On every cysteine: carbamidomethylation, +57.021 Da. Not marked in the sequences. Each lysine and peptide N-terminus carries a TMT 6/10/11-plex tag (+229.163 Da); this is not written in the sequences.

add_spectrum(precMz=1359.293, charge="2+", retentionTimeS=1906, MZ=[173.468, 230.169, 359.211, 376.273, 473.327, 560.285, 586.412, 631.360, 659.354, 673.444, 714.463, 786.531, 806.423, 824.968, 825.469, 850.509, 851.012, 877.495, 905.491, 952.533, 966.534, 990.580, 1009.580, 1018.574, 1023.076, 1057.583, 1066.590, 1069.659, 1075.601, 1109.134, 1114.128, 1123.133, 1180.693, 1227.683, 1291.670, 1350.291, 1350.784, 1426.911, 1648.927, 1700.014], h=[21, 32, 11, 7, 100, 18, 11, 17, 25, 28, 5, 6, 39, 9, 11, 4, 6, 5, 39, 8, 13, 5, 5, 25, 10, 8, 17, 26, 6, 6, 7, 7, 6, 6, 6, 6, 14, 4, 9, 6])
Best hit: ESNVFVIGSEKPWISLPK
Assignment confidence: firm
Other candidates: none in contention
PTMs: only the fixed ones
Molecular formula: C119[13C]12H208N25[15N]3O33
Bonds covered: 14 of 17
Organism: Chaetomium thermophilum
Neutral mass: 2716.571 Da
Stretches of unproven order: S2-N3, S9-E10, P12-W13
Peak labels:
230.169: tag ion
359.211: b1
376.273: y1
473.327: y2
560.285: b3
586.412: y3
631.360: a4
659.354: b4
673.444: y4
786.531: y5
806.423: b5
824.968: b11++
825.469: b11++ isotope
850.509: y11++
851.012: y11++ isotope
877.495: a6
905.491: b6
966.534: b13++
990.580: a7
1018.574: b7
1023.076: b14++
1057.583: b8-H2O
1066.590: b15++
1069.659: y7
1075.601: b8
1114.128: b16-H2O++
1123.133: b16++
1291.670: b10
1350.291: p-H2O++
1350.784: p-NH3++
1426.911: y8
1648.927: b11
1700.014: y11

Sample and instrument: Organism of origin: Thermochaetoides thermophila. Sample conditions: strain: CGMCC 3.17990; material: mycelium; medium: CCM medium; time: 3 days growth; temperature: 30, 50 and 55 °C mixed in one TMT set; fraction: 1. Peptides were generated by digestion with trypsin. Instrument: Q Exactive Plus, HCD.